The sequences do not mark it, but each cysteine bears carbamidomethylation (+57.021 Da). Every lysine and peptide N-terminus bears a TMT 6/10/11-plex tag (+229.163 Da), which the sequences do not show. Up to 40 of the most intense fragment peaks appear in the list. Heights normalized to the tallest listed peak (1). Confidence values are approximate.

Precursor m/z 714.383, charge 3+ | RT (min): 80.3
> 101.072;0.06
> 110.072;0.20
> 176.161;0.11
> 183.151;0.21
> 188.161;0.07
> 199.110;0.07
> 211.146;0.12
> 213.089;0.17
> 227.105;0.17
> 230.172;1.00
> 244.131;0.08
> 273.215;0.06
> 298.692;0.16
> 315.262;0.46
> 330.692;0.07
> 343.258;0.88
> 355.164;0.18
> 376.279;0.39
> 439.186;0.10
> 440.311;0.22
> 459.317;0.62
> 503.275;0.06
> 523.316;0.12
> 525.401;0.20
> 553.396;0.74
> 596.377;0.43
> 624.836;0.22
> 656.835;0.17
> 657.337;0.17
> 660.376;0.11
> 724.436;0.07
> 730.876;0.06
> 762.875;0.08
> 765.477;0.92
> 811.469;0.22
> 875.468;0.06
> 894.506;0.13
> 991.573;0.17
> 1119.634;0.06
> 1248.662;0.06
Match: LPIPDPEQM(+15.99)SQHM(+15.99)K
Conf.: 99%
Competing matches: nothing close
Modifications: oxidation on M9 and oxidation on M13
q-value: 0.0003
Protein's organism: Desulfitobacterium hafniense
Order not shown by the fragments: P4-D5, P6-E7, S10-Q11
Marked peaks: Imm-Q at 101.072, Imm-H at 110.072, internal PI-CO at 183.151, internal PE-CO at 199.110, internal PI at 211.146, internal PD at 213.089, internal PE at 227.105, whole tag at 230.172, y3-CH4SO 2+ at 298.692, a1 at 315.262, y3 2+ at 330.692, b1 at 343.258, internal PEQ at 355.164, y1 at 376.279, internal PDPE at 439.186, b2 at 440.311, y2-CH4SO at 459.317, y2 at 523.316, a3 at 525.401, b3 at 553.396, y3-CH4SO at 596.377, y3 at 660.376, y4-CH4SO at 724.436, b5 at 765.477, y5-CH4SO at 811.469, y5 at 875.468, b7 at 991.573, b8 at 1119.634, b9-H2O at 1248.662

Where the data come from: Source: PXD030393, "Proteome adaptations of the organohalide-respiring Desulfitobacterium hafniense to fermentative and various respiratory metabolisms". Sampled organism(s): Desulfitobacterium hafniense DCB-2. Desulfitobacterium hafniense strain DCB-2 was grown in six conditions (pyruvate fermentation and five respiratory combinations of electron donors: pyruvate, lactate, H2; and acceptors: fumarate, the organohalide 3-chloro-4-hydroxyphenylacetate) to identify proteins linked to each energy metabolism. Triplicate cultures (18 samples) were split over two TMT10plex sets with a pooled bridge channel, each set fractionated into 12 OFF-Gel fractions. The enzyme used for digestion was trypsin. MS2 spectra: HCD, acquired on Orbitrap Fusion Lumos.